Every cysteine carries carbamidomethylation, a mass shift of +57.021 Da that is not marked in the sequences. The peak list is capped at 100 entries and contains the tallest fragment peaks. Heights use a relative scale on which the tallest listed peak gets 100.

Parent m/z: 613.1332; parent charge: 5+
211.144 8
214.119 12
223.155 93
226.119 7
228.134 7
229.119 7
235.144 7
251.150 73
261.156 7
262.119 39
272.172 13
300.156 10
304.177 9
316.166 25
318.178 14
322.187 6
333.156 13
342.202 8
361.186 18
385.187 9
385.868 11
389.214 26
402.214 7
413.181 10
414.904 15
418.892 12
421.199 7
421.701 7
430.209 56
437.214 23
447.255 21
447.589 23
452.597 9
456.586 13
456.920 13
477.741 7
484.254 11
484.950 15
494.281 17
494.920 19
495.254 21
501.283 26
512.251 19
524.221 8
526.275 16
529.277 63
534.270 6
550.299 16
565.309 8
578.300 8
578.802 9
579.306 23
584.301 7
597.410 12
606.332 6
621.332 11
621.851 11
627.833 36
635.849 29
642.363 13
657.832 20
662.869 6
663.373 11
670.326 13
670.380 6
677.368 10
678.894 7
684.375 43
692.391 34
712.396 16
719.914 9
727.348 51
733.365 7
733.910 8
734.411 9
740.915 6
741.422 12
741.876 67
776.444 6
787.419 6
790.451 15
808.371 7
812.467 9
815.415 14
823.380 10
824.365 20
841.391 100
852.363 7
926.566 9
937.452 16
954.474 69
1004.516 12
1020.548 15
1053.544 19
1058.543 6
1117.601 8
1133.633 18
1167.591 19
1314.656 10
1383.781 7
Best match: HIADLAGHKDVILPVPAFNVINGGSHAGNK
Confidence: 0.99
Modifications: none
Formula: C137H217N41O39
Precursor mass error: +1.3 ppm
Matched intensity: 68%
Measured neutral mass: 3060.630 Da
Order not shown by the fragments: H1-I2, G7-H8, K9-D10, P16-A17, G24-S25, N29-K30
Assigned peaks: 261.156 is y2, 318.178 is y3, 389.214 is y4, 526.275 is y5, 670.326 is y7, 727.348 is y8, 841.391 is y9, 421.199 is y9²⁺, 954.474 is y10, 477.741 is y10²⁺, 1053.544 is y11, 1167.591 is y12, 584.301 is y12²⁺, 1314.656 is y13, 657.832 is y13²⁺, 741.876 is y15²⁺, 494.920 is y15³⁺, 251.150 is b2, 322.187 is b3, 437.214 is b4, 550.299 is b5, 621.332 is b6, 815.415 is b8, 1058.543 is b10, 579.306 is b11²⁺, 635.849 is b12²⁺, 1383.781 is b13, 692.391 is b13²⁺, 740.915 is b14²⁺, 494.281 is b14³⁺, 790.451 is b15²⁺, 823.380 is y9-H2O, 824.365 is y9-NH3, 937.452 is y10-NH3, 733.365 is y15-NH3²⁺, 304.177 is b3-H2O, 223.155 is a2, 787.419 is a8, 211.144 is int LP, 214.119 is int NV, 228.134 is int IN, 229.119 is int DL, 262.119 is int FN, 300.156 is int IAD, 316.166 is int PAF, 333.156 is int AFN, 361.186 is int FNV, 430.209 is int PAFN, 529.277 is int PAFNV, 642.363 is int PAFNVI, 421.701 is y9²⁺ 13C, 495.254 is y15³⁺ 13C

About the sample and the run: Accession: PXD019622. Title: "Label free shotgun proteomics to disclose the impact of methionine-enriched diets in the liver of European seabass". Sample from Dicentrarchus labrax. The sample: material: liver; time: 85 days of feeding. Digestion enzyme: trypsin. MS used: Q Exactive.